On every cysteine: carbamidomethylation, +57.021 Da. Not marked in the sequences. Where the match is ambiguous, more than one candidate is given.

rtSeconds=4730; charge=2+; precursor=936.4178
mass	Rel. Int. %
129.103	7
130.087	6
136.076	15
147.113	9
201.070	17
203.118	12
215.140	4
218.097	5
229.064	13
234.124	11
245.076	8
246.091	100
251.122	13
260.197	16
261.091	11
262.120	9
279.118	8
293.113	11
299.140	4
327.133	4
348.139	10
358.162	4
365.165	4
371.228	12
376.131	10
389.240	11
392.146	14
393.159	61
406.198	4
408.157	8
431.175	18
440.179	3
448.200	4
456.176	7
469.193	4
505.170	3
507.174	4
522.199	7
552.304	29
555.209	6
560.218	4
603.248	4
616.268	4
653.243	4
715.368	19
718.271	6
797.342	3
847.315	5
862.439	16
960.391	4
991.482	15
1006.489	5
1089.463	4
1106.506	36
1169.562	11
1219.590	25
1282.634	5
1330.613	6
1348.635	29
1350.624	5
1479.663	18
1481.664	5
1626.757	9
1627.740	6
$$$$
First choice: MNFMEIDEFYYELK [firm, 99%]
Monoisotopic mass: 1870.8158 Da
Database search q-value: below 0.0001
Protein match: Larval serum protein 1 beta chain (Lsp1beta, P11996)
Residues: 608-621
Species: Drosophila melanogaster
Order not fixed by the main ion series: M1-N2
Annotated peaks:
129.103  y1-H2O
130.087  y1-NH3
136.076  immonium Y
147.113  y1
218.097  a2
229.064  b2-NH3
234.124  int(NF-CO)
245.076  int(DE)
246.091  b2
251.122  int(FM-CO)
260.197  y2
261.091  int(ME)
262.120  int(NF)
279.118  int(FM)
293.113  int(YE)
299.140  int(YY-CO)
327.133  int(YY)
358.162  int(EID)
365.165  a3
371.228  y3-H2O
376.131  b3-NH3
389.240  y3
392.146  int(DEF)
393.159  b3
406.198  int(YEL)
408.157  int(FME)
440.179  int(EFY)
456.176  int(YYE)
507.174  b4-NH3
552.304  y4
555.209  int(DEFY)
603.248  int(EFYY)
653.243  b5
715.368  y5
862.439  y6
991.482  y7
1106.506  y8
1219.590  y9
1330.613  y10-H2O
1348.635  y10
1479.663  y11

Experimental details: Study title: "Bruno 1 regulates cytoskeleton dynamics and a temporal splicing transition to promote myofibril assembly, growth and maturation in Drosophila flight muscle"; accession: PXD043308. Sample: Drosophila melanogaster. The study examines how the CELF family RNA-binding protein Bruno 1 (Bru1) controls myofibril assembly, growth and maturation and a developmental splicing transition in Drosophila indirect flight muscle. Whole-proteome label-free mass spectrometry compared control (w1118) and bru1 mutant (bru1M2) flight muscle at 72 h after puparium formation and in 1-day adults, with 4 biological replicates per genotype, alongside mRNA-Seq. The sample: material: flight muscle. The protein sample was treated with trypsin for digestion. These are HCD spectra acquired on Q Exactive HF.